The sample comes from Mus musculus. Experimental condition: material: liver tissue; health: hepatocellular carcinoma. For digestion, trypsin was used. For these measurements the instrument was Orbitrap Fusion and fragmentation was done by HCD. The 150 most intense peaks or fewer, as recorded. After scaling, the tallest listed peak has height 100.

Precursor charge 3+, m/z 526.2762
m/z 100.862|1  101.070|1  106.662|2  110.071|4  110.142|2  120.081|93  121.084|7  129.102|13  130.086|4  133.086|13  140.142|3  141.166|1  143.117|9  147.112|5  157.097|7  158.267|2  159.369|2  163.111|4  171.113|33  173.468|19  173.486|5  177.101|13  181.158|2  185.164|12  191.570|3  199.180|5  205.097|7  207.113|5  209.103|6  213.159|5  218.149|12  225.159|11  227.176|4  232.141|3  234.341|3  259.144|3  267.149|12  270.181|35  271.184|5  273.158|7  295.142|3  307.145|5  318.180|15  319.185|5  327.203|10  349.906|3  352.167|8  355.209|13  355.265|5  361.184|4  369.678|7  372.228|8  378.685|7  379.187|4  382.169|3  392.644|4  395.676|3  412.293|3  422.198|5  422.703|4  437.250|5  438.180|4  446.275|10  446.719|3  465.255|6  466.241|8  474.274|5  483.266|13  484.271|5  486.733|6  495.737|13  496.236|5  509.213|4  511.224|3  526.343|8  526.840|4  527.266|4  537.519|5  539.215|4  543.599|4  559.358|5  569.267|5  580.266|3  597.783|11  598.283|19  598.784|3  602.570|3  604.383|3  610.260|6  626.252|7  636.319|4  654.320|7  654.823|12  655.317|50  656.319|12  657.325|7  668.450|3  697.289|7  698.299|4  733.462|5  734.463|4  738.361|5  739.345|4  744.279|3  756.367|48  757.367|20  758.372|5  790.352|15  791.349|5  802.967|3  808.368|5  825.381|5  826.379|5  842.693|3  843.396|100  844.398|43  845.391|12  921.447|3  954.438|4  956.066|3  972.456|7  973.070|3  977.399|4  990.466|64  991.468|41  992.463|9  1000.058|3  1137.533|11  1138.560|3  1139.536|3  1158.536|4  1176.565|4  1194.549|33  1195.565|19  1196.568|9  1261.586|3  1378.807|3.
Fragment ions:
| m/z | ion |
|---|---|
| 147.112 | y1 |
| 218.149 | y2 |
| 355.209 | y3 |
| 483.266 | y4 |
| 598.283 | y5 |
| 655.317 | y6 |
| 756.367 | y7 |
| 378.685 | y7^2 |
| 843.396 | y8 |
| 422.198 | y8^2 |
| 990.466 | y9 |
| 495.737 | y9^2 |
| 1137.533 | y10 |
| 569.267 | y10^2 |
| 1194.549 | y11 |
| 597.783 | y11^2 |
| 654.320 | y12^2 |
| 171.113 | b2 |
| 270.181 | b3 |
| 129.102 | y1-H2O |
| 130.086 | y1-NH3 |
| 465.255 | y4-H2O |
| 466.241 | y4-NH3 |
| 738.361 | y7-H2O |
| 739.345 | y7-NH3 |
| 369.678 | y7-H2O^2 |
| 825.381 | y8-H2O |
| 972.456 | y9-H2O |
| 486.733 | y9-H2O^2 |
| 143.117 | a2 |
| 157.097 | internal GV |
| 177.101 | internal GF-CO |
| 185.164 | internal VL-CO |
| 205.097 | internal GF |
| 209.103 | internal HA |
| 213.159 | internal VL |
| 267.149 | internal FF-CO |
| 295.142 | internal FF |
| 318.180 | internal LGF |
| 327.203 | internal GVLG |
| 352.167 | internal GFF |
| 101.070 | Imm-Q |
| 110.071 | Imm-H |
| 120.081 | Imm-F |
| 121.084 | Imm-F 13C |
| 271.184 | b3 13C |
| 319.185 | internal LGF 13C |
| 379.187 | y7^2 13C |
| 422.703 | y8^2 13C |
| 484.271 | y4 13C |
| 496.236 | y9^2 13C |
| 656.319 | y6 13C |
| 657.325 | y6 13C2 |
| 757.367 | y7 13C |
| 758.372 | y7 13C2 |
| 826.379 | y8-H2O 13C |
| 844.398 | y8 13C |
| 991.468 | y9 13C |
| 992.463 | y9 13C2 |
Shortlist:
#1 LGVLGFFSTGDQHAK, 99%
PTMs: none | Elemental formula: C72H109N19O21 | Calculated monoisotopic mass: 1575.8045 Da | Intensity explained: 71% | Backbone bonds with an ion: 13 of 14 | Protein: Pyrethroid hydrolase Ces2e (Ces2e, Q8BK48) | Neutral mass: 1575.807 Da